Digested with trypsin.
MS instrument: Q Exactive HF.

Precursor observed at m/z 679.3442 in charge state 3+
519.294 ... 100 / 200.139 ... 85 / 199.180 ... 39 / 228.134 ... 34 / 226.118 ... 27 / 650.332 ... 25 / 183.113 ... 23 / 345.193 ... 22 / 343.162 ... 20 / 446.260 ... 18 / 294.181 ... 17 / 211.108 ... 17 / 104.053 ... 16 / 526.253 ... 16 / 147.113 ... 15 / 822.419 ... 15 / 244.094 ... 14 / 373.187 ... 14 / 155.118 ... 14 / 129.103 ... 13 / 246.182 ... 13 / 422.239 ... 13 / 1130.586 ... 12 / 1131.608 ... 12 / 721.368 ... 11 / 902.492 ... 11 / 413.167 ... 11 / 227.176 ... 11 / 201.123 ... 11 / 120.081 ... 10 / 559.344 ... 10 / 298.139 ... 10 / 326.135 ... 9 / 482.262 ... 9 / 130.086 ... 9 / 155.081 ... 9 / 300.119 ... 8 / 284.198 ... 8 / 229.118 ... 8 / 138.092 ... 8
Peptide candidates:
* IIGLDQVAGMSETAMPGAFK (very high, 99%)
Chemical formula: C89H146N22O28S2 | Precursor error: -0.5 ppm | Explained intensity: 73% | Cleavages seen: 10 of 19 | Residues whose order the peaks leave open: L4-E12
Ions assigned:
519.294 ... 100 = y5+ / 200.139 ... 85 = internal-QV-CO / 199.180 ... 39 = a2+ / 228.134 ... 34 = internal-QV / 226.118 ... 27 = internal-PGA / 650.332 ... 25 = y6+ / 183.113 ... 23 = y3++ / 345.193 ... 22 = ? / 343.162 ... 20 = internal-DQV / 446.260 ... 18 = ? / 294.181 ... 17 = y2+ / 211.108 ... 17 = ? / 104.053 ... 16 = imm. M / 526.253 ... 16 = ? / 147.113 ... 15 = y1+ / 822.419 ... 15 = y8+ / 244.094 ... 14 = internal-DQ / 373.187 ... 14 = internal-PGAF / 155.118 ... 14 = ? / 129.103 ... 13 = y1-H2O+ / 246.182 ... 13 = ? / 422.239 ... 13 = y4+ / 1130.586 ... 12 = ? / 1131.608 ... 12 = ? / 721.368 ... 11 = y7+ / 902.492 ... 11 = ? / 413.167 ... 11 = ? / 227.176 ... 11 = b2+ / 201.123 ... 11 = internal-LD-CO / 120.081 ... 10 = imm. F / 559.344 ... 10 = ? / 298.139 ... 10 = ? / 326.135 ... 9 = ? / 482.262 ... 9 = ? / 130.086 ... 9 = y1-NH3+ / 155.081 ... 9 = internal-PG / 300.119 ... 8 = ? / 284.198 ... 8 = b3+ / 229.118 ... 8 = internal-LD / 138.092 ... 8 = ?